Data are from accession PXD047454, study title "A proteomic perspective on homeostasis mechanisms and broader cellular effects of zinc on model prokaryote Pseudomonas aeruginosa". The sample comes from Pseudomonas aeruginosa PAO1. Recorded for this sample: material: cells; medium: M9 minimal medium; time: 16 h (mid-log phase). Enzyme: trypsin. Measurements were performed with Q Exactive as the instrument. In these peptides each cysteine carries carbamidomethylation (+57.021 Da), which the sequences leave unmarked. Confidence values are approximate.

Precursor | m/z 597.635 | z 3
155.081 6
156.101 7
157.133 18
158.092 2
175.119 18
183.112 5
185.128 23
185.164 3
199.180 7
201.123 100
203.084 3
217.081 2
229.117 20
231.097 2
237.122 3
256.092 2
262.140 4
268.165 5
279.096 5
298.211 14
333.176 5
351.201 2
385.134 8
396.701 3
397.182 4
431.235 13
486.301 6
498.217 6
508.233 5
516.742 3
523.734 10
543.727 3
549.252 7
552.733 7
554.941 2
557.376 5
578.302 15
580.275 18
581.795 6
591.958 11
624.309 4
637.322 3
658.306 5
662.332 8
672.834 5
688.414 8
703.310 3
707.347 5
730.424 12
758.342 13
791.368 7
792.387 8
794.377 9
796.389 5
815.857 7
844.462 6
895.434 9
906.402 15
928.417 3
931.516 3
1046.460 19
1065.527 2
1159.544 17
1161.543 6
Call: GDTEILPGLTSEFGQAR, probability 0.99
Mods: none; Calculated monoisotopic mass: 1789.8846 Da; Observed mass: 1789.883 Da; Residues whose order the peaks leave open: G1-L6, G8-T10, G14-A16
Ion assignments: 158.092 -> y1-NH3, 175.119 -> y1, 256.092 -> b3-H2O, 385.134 -> b4-H2O, 431.235 -> y4, 498.217 -> b5-H2O, 578.302 -> y5, 581.795 -> y11(2+), 591.958 -> parent-NH3(3+), 707.347 -> y6, 794.377 -> y7, 1065.527 -> y10